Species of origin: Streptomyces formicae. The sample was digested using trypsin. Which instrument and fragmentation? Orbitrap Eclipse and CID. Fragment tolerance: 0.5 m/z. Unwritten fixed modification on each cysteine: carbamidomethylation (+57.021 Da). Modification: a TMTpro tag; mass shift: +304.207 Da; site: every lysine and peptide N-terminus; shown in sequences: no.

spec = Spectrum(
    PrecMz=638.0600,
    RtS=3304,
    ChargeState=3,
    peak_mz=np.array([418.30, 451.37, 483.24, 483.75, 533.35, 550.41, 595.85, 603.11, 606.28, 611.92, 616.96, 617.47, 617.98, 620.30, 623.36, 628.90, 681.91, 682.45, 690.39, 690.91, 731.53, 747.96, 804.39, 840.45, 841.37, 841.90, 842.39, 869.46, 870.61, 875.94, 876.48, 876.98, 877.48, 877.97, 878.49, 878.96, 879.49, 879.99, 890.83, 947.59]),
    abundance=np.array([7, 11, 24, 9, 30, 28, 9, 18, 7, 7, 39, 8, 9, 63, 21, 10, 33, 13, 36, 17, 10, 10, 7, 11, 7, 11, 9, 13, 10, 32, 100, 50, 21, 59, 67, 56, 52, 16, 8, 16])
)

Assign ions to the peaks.
- y1, 451.37
- y2, 550.41
- y6, 947.59
- y7^2, 690.39
- y8^2, 747.96
- b1, 418.30
- b2, 533.35
- b5^2, 595.85
- b7^2, 681.91
- b8^2, 731.53

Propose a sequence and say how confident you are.
LDKPQGDVK
Confidence: 99%

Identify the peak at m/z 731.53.
You are looking at b8^2 at m/z 731.53, which corresponds to the first 8 residues (LDKPQGDV), charge 2+.

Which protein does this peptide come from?
ABC transport protein BldKB (KY5_5222c, A0A291QEL2), residues 408 to 416.

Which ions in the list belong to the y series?
y1, y2, y6, y7 and y8.

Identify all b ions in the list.
b1, b2, b5, b7 and b8.